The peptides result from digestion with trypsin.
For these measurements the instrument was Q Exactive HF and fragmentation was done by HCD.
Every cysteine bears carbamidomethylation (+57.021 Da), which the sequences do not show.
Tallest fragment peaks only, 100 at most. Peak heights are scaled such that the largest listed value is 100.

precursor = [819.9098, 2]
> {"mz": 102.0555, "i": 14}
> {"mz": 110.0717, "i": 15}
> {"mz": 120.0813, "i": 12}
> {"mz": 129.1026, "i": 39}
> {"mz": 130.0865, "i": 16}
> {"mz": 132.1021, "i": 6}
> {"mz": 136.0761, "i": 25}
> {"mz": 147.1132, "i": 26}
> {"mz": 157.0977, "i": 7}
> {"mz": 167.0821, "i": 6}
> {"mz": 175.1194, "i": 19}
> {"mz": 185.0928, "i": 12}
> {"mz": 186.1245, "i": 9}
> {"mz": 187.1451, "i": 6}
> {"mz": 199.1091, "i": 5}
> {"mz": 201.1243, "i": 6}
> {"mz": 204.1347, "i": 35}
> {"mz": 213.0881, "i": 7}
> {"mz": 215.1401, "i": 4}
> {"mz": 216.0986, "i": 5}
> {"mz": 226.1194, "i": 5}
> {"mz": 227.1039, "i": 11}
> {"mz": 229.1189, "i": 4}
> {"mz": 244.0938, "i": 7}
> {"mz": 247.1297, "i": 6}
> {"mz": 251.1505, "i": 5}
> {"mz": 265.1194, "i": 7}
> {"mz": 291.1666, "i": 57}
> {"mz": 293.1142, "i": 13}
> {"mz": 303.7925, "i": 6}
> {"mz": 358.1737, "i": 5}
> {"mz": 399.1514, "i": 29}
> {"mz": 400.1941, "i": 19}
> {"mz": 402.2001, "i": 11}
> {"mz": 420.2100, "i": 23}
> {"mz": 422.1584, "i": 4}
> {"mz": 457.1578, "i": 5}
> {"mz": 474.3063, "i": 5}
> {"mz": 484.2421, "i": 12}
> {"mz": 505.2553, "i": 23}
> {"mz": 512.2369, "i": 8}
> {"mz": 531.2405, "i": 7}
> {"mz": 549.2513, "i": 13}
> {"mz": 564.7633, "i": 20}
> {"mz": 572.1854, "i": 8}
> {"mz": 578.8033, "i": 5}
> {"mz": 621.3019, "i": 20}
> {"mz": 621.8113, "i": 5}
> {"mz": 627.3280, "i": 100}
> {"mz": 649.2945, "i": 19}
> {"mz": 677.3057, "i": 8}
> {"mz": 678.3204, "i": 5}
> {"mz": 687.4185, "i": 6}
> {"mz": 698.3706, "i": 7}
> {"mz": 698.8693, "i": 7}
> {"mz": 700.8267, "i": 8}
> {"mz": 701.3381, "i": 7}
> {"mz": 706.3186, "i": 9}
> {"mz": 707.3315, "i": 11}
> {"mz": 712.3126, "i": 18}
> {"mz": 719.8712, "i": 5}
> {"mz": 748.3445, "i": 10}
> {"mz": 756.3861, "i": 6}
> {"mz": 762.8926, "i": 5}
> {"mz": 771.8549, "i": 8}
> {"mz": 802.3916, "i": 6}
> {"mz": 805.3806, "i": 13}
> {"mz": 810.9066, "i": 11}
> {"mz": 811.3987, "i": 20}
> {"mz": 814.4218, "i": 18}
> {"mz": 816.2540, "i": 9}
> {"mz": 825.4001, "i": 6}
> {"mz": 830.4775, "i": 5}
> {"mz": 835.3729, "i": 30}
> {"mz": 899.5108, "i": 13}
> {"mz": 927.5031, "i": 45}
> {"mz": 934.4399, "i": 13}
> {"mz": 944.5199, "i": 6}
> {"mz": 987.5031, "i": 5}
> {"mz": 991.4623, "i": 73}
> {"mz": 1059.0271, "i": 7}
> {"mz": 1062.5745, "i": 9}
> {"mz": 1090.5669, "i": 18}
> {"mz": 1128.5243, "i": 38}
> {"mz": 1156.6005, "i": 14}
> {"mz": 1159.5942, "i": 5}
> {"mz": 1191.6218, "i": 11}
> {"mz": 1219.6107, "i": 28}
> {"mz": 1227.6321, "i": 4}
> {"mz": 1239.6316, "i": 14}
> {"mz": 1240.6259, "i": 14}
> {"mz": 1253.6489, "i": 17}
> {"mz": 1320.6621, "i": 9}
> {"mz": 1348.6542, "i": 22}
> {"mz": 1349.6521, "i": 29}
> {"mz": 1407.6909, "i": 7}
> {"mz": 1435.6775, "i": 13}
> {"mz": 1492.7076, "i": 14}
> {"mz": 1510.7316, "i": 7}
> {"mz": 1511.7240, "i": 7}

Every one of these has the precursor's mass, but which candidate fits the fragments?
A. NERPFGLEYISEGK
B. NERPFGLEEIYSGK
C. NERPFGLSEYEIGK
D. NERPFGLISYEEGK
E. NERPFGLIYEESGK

Candidate E, NERPFGLIYEESGK. Matched ions (b and y): 14 for A, 14 for B, 12 for C, 14 for D and 20 for E.

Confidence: very high, 99%
Ions assigned: 147.11 (y(1)), 204.13 (y(2)), 291.17 (y(3)), 420.21 (y(4)), 549.25 (y(5)), 712.31 (y(6)), 825.40 (y(7)), 1239.63 (y(11)), 698.37 (y(12) 2+), 762.89 (y(13) 2+), 244.09 (b(2)), 400.19 (b(3)), 701.34 (b(6)), 814.42 (b(7)), 927.50 (b(8)), 1090.57 (b(9)), 1219.61 (b(10)), 1348.65 (b(11)), 1435.68 (b(12)), 1492.71 (b(13)), 129.10 (y(1)-H2O), 130.09 (y(1)-NH3), 186.12 (y(2)-H2O), 402.20 (y(4)-H2O), 531.24 (y(5)-H2O), 216.10 (a(2)), 899.51 (a(8)), 1062.57 (a(9)), 1191.62 (a(10)), 1320.66 (a(11)), 1407.69 (a(12)), 810.91 (parent-H2O 2+), 811.40 (parent-NH3 2+), 422.16 (internal YEE), 102.06 (immonium E), 120.08 (immonium F), 136.08 (immonium Y), 698.87 (y(12) 2+ 13C), 1240.63 (y(11) 13C), 1349.65 (b(11) 13C)